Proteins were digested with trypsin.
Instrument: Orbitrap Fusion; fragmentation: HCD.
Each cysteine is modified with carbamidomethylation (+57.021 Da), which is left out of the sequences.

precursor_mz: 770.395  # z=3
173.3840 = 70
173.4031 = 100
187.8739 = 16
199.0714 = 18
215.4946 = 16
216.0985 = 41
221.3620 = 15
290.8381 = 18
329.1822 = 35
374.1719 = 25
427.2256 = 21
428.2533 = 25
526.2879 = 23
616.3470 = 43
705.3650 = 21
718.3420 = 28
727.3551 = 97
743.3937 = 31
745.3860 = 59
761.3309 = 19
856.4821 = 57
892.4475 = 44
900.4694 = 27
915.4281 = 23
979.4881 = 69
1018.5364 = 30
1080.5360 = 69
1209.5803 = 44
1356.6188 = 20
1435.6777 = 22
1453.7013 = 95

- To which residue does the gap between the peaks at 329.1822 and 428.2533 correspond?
  Delta = 99.0711; match: valine (V) (residue mass 99.0684).

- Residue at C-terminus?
  That is arginine (R).

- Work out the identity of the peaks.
  199.0714 = b2-NH3, 216.0985 = b2, 329.1822 = b3, 374.1719 = int(PFQ(deam)), 428.2533 = b4, 616.3470 = y5, 718.3420 = y12-H2O++, 727.3551 = y12++, 743.3937 = b7, 745.3860 = y6, 856.4821 = b8, 892.4475 = y7, 979.4881 = y8, 1080.5360 = y9, 1209.5803 = y10, 1435.6777 = y12-H2O, 1453.7013 = y12

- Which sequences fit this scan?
  SQIVVTDIPFQ(deam)TSFEQIAER (prob. 99%)

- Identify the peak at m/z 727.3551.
  That's y12++ at m/z 727.3551, in other words the last 12 residues (PFQTSFEQIAER), charge 2+.

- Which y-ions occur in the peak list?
  y5, y6, y7, y8, y9, y10 and y12.

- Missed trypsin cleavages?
  It has none.

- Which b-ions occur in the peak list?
  b2, b3, b4, b7 and b8.